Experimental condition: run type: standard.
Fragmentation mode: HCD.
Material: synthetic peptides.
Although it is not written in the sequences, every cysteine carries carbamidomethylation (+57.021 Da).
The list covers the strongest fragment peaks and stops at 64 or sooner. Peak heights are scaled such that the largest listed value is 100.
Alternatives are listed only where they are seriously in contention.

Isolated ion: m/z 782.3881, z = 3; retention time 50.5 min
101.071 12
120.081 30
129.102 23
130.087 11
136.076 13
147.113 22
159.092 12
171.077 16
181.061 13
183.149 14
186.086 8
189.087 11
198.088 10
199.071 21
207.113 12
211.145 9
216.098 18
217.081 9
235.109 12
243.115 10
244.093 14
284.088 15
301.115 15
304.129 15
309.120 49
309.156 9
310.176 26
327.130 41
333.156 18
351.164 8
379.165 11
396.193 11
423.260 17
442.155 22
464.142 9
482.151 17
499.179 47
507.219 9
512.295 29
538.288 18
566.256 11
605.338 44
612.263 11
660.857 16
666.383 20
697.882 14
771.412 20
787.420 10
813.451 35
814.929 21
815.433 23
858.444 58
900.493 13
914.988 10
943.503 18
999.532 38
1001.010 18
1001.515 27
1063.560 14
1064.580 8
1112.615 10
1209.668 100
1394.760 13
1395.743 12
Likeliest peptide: ESQDGLSSFGQPLWFKDLYK (high, 99%)
Mods: none
Molecular formula: C109H157N25O33
Precursor mass error: +2.1 ppm
Backbone bonds with an ion: 17 of 19
Measured neutral mass: 2344.142 Da
Assigned peaks:
immonium Q: 101.071
immonium F: 120.081
y1-H2O: 129.102
y1-NH3: 130.087
immonium Y: 136.076
y1: 147.113
immonium W: 159.092
int(PL-CO): 183.149
int(GQ): 186.086
a2: 189.087
int(SQ-H2O): 198.088
b2-H2O: 199.071
int(SF-CO): 207.113
int(PL): 211.145
int(SQ): 216.098
b2: 217.081
int(SF): 235.109
int(QD): 244.093
int(QDG): 301.115
y2: 310.176
b3-H2O: 327.130
int(FGQ): 333.156
int(SSFG): 379.165
y3: 423.260
b4-H2O: 442.155
b5-H2O: 499.179
y4: 538.288
y9^2: 605.338
b6-H2O: 612.263
y10-NH3^2: 660.857
y5: 666.383
y11^2: 697.882
y12^2: 771.412
int(PLWFKD): 787.420
y6: 813.451
y13^2: 814.929
y13^2 iso1: 815.433
y14^2: 858.444
y15^2: 914.988
y16^2: 943.503
y7: 999.532
y17^2: 1001.010
y17^2 iso1: 1001.515
y8: 1112.615
y9: 1209.668
y11: 1394.760